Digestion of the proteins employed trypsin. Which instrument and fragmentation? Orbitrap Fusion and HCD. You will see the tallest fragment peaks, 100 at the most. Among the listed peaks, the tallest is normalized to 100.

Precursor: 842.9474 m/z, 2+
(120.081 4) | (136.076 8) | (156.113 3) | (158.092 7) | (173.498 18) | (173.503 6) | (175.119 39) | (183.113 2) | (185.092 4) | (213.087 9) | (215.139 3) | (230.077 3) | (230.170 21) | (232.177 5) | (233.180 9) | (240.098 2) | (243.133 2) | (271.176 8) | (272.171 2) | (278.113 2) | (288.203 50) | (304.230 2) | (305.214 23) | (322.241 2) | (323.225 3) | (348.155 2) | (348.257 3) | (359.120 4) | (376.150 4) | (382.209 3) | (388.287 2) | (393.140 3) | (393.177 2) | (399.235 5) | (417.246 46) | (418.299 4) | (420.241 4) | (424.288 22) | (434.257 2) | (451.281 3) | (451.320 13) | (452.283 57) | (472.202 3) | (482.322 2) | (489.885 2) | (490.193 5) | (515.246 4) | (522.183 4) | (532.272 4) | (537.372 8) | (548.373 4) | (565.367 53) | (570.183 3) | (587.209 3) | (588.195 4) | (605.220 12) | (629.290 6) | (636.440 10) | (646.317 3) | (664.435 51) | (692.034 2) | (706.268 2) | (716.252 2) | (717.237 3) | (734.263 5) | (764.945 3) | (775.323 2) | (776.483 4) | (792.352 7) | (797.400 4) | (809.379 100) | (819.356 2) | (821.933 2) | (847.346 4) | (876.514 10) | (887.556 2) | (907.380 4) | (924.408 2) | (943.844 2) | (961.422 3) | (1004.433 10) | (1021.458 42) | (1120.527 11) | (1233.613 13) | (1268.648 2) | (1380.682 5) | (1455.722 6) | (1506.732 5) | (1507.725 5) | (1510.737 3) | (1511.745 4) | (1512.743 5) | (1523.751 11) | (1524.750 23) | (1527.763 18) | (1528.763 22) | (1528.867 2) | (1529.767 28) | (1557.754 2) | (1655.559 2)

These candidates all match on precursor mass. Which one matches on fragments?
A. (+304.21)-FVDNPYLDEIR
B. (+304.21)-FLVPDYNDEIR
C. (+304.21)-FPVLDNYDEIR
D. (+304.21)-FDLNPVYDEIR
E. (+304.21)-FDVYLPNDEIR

Candidate B. The number of matched b and y ions is 7 for A, 15 for B, 10 for C, 7 for D and 8 for E.

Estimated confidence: confident, 99%
Fragment annotation: 809.379 y6; 452.283 b1; 565.367 b2; 664.435 b3; 288.203 y2; 417.246 y3; 1021.458 y8; 175.119 y1; 305.214 cleaved tag; 424.288 a1; 1233.613 y10; 605.220 int PDYND; 1120.527 y9; 876.514 b5; 636.440 a3; 1004.433 y8-NH3; 213.087 int PD; 136.076 imm(Y); 271.176 y2-NH3; 537.372 a2; 158.092 y1-NH3; 792.352 y6-NH3; 629.290 y5-NH3; 734.263 int PDYNDE; 399.235 y3-H2O; 490.193 int PDYN; 532.272 y4; 120.081 imm(F); 515.246 y4-NH3; 907.380 y7-NH3; 359.120 int NDE; 185.092 int PD-CO; 522.183 int YNDE; 376.150 int PDY; 393.140 int DYN; 215.139 int EI-CO; 646.317 y5; 472.202 int NDEI; 230.077 int ND; 924.408 y7; 278.113 int YN; 1268.648 b8; 243.133 int EI